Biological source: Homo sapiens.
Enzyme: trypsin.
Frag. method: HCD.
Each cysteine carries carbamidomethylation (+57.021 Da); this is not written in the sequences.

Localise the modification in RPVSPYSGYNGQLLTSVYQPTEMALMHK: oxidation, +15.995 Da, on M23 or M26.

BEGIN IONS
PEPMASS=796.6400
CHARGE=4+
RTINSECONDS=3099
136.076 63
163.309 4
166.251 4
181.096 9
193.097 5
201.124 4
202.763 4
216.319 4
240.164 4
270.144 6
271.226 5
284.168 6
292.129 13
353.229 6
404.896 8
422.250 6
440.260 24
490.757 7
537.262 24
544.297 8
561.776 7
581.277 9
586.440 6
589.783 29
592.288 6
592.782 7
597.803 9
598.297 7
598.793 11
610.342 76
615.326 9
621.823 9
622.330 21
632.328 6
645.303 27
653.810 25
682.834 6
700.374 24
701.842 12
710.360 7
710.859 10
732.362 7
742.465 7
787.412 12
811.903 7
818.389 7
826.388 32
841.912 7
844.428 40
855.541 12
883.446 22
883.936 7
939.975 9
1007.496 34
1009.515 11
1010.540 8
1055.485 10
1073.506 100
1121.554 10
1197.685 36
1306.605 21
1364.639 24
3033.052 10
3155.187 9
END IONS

The modification is assigned to M26: RPVSPYSGYNGQLLTSVYQPTEMALM[+15.9949]HK. ion(s): y4 at 544.297 and y5 at 615.326 | fits: M26 | does not fit: M23.

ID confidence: confident, 99%
Assigned peaks: imm(Y) at 136.076, y2 at 284.168, int. YQ at 292.129, b3 at 353.229, b4-H2O at 422.250, b4 at 440.260, y9^2 at 537.262, y4 at 544.297, b11-NH3^2 at 581.277, b11^2 at 589.783, y10-H2O^2 at 592.288, y10-NH3^2 at 592.782, y5-NH3 at 598.297, y5 at 615.326, b12-NH3^2 at 645.303, b12^2 at 653.810, y11^2 at 682.834, b6 at 700.374, b13-NH3^2 at 701.842, b13^2 at 710.360, b13^2 iso1 at 710.859, y12^2 at 732.362, b7 at 787.412, y14^2 at 826.388, b8 at 844.428, b9 at 1007.496, y9-CH4SO at 1009.515, y9-H2O at 1055.485, y9 at 1073.506, b10 at 1121.554, b12 at 1306.605, y11 at 1364.639